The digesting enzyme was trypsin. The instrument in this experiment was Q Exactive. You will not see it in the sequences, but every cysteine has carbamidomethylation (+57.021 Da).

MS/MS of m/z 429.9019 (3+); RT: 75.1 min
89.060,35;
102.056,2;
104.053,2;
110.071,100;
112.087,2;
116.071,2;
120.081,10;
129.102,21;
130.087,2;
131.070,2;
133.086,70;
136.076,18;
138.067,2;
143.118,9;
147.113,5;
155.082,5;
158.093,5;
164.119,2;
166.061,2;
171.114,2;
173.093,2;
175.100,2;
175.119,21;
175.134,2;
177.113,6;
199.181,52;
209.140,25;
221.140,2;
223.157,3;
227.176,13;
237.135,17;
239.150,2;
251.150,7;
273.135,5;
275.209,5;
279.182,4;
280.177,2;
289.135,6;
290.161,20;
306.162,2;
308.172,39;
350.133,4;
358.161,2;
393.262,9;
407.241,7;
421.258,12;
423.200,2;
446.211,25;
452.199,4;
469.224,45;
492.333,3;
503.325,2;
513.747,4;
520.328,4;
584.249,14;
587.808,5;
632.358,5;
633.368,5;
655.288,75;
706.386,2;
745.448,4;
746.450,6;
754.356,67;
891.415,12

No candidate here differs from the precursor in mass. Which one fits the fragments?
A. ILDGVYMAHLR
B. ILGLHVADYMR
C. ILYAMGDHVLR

B, peptide ILGLHVADYMR. The b and y ions that match come to 3 for A, 10 for B and 3 for C.

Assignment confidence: 99%
Peak labels: [(110.071, "imm. H"), (655.288, "y5"), (754.356, "y6"), (199.181, "a2"), (469.224, "y3"), (308.172, "int(GLH)"), (446.211, "y7(2+)"), (209.140, "int(HV-CO)"), (175.119, "y1"), (136.076, "imm. Y"), (237.135, "int(HV)"), (584.249, "y4"), (227.176, "b2"), (891.415, "y7"), (421.258, "int(LGLH)"), (143.118, "int(LG-CO)"), (251.150, "int(LH)"), (407.241, "int(GLHV)"), (289.135, "y2-NH3"), (158.093, "y1-NH3"), (587.808, "y10(2+)"), (452.199, "y3-NH3"), (350.133, "int(ADY)"), (223.157, "int(LH-CO)"), (171.114, "int(LG)"), (306.162, "y2"), (104.053, "imm. M"), (423.200, "int(HVAD)"), (112.087, "imm. R-NH3")]